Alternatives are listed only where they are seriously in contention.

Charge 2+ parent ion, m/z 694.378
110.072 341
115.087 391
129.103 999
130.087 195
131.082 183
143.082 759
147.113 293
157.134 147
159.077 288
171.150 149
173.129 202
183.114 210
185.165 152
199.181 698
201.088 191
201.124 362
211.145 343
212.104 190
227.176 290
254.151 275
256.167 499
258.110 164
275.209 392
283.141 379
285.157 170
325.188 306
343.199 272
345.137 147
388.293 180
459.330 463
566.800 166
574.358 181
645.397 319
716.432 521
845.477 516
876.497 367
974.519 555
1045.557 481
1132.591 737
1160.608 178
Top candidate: AALSAEEAADALKK 0.99
Mods: none
Molecular formula: C59H102N16O22
Explained intensity: 72%
Backbone bonds with an ion: 12 of 13
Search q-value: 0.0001
Peaks accounted for:
- a2, 115.087
- y1-H2O, 129.103
- y1-NH3, 130.087
- SA-CO internal, 131.082
- b2, 143.082
- y1, 147.113
- SA internal, 159.077
- LS-CO internal, 173.129
- LS-H2O internal, 183.114
- AE internal, 201.088
- LS internal, 201.124
- b3, 256.167
- AAD internal, 258.110
- y2, 275.209
- b4-H2O, 325.188
- b4, 343.199
- y3, 388.293
- y4, 459.330
- y11++, 566.800
- y5, 574.358
- y6, 645.397
- y7, 716.432
- y8, 845.477
- y9, 974.519
- y10, 1045.557
- y11, 1132.591

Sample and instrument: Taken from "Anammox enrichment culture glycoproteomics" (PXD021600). The study's record names Candidatus Kuenenia stuttgartensis and Candidatus Brocadia sapporoensis. Experimental condition: material: enrichment culture biomass. The peptides result from digestion with trypsin. Instrument = Q Exactive; fragmentation = HCD.